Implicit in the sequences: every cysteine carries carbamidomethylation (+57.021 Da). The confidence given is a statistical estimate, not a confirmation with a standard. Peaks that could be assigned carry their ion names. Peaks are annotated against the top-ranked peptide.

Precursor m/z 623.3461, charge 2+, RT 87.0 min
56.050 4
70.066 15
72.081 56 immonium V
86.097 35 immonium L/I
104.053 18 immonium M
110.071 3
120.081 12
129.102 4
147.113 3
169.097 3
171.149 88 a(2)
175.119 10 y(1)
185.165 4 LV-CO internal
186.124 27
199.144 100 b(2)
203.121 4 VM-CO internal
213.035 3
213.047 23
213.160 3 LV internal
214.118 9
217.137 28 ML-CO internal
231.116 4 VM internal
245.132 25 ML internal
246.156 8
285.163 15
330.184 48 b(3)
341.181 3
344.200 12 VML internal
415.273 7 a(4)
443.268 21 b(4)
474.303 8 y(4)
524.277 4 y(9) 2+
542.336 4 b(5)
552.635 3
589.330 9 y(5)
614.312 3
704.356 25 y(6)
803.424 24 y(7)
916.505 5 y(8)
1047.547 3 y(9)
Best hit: VVMLVDDSIVR
Confidence: high
Lower-ranked matches: none in contention
Modified residues: none
Elemental formula: C54H96N14O17S
Cleavages seen: 7 of 10
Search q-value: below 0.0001
Protein: Amidophosphoribosyltransferase (CNAG_02853, J9VMK7)
Residues: 370-380
Protein's organism: Cryptococcus neoformans
Order not shown by the fragments: S8-V10

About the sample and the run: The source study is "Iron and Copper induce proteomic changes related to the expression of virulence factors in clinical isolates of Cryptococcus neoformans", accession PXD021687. Sample species: Cryptococcus neoformans VNI. Sample details: strain: clinical isolate 2807 (VNI); material: cytoplasmic protein extract of yeast cells; medium: minimal medium. Proteins were digested with trypsin. MS used: Q Exactive HF.